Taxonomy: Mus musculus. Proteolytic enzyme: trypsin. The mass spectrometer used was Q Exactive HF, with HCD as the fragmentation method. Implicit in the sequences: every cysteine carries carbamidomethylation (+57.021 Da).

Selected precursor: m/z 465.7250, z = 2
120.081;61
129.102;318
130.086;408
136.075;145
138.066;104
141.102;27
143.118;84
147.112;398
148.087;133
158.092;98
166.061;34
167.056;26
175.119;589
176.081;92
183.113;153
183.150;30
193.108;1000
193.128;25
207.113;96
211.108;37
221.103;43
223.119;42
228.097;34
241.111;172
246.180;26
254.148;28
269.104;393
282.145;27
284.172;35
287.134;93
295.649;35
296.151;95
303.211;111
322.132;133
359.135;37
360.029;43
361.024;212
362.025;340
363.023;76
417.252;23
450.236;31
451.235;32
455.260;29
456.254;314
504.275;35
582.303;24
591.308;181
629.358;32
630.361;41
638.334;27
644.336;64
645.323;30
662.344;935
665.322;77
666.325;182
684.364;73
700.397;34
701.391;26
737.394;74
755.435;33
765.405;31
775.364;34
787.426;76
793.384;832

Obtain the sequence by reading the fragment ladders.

The precursor at m/z 465.7250 with charge 2+ has a neutral mass of 929.435 Da.

y series, read from the C-terminus, beginning at water plus a proton (19.018):
y1 175.119: +156.101 = R
y 504.275: +329.156 = an unread stretch
y 591.308: +87.033 = S
y 662.344: +71.036 = A
y 793.384: +131.040 = M
From: last y ion; to: whole peptide (MH+); difference: 137.06 = H

What the steps support is HMAS[329.156]R; they leave the rest open.

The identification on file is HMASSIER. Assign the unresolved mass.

329.156 = SIE (calculated 329.159)
Whole peptide: calculated 929.439 Da, measured 929.435.

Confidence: 0.99
Peaks accounted for: 158.092 = y1-17, 175.119 = y1, 241.111 = a2, 269.104 = b2, 287.134 = y2-17, 322.132 = b3-18, 504.275 = y4, 591.308 = y5, 644.336 = y6-18, 645.323 = y6-17, 662.344 = y6, 775.364 = y7-18, 793.384 = y7